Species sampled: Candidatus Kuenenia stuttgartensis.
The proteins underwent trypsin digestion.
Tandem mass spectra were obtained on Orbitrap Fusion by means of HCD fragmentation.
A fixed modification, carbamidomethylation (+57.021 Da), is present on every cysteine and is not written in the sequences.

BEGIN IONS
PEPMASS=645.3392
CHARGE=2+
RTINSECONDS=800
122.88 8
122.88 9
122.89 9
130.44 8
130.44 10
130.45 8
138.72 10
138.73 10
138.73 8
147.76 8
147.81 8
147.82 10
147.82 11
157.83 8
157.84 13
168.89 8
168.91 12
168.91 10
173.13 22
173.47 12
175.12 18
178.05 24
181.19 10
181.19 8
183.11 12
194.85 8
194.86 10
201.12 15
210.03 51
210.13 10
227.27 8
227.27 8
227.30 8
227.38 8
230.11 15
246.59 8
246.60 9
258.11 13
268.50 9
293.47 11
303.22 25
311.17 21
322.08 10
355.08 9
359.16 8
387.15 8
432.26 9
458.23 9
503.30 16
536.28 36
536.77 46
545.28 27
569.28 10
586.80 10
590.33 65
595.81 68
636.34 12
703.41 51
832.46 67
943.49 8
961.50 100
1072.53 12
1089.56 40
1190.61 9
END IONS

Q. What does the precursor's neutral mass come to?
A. A neutral mass of 1288.664 Da follows from (m/z − 1.00728) × 2.

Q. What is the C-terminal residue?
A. The residue is arginine (R).

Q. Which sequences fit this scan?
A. VTQEELSAEKR (99%)

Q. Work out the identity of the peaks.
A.
y8 961.50
y10++ 595.81
y7 832.46
y5 590.33
y6 703.41
y9-NH3++ 536.77
y9 1089.56
y9-H2O++ 536.28
y9++ 545.28
y2 303.22
a2 173.13
b3-H2O 311.17
y1 175.12
y4 503.30
b2 201.12
TQ internal 230.11
QE internal 258.11
b2-H2O 183.11
parent-H2O++ 636.34
y9-NH3 1072.53
y10-H2O++ 586.80
y10 1190.61
b4 458.23
y3 432.26
TQE internal 359.16
QEE internal 387.15
y8-H2O 943.49